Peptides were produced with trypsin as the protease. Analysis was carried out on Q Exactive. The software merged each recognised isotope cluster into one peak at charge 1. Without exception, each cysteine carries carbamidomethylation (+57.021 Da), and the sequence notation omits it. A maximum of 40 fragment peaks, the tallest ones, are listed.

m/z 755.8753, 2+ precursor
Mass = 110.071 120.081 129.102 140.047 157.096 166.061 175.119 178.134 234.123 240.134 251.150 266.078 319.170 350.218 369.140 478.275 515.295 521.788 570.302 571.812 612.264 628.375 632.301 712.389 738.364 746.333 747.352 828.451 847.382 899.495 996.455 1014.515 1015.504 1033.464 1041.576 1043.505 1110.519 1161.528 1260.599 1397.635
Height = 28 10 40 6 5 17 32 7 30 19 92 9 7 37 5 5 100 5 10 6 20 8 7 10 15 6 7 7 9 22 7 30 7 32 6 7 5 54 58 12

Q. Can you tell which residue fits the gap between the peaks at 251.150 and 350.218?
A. The two peaks differ by 99.068; this matches valine (V), residue mass 99.068.

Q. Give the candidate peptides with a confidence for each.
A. LHVQWTNPSSGER, 0.99

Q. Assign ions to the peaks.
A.
110.071	imm H
175.119	y1
251.150	b2
350.218	b3
478.275	b4
632.301	y6
746.333	y7
747.352	p-NH3^2
847.382	y8
1033.464	y9
1161.528	y10
1260.599	y11
1397.635	y12

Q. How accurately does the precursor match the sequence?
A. m/z (calc) = 755.8735; error = +2.4 ppm.

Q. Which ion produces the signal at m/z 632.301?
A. The m/z 632.301 peak is y6, meaning the last 6 residues (PSSGER), charge 1+.

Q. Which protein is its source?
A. thioredoxin-disulfide reductase (NADPH) (NEMVEDRAFT_v1g88954, A7RPR5), residues 253 to 265.

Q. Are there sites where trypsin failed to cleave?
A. None present.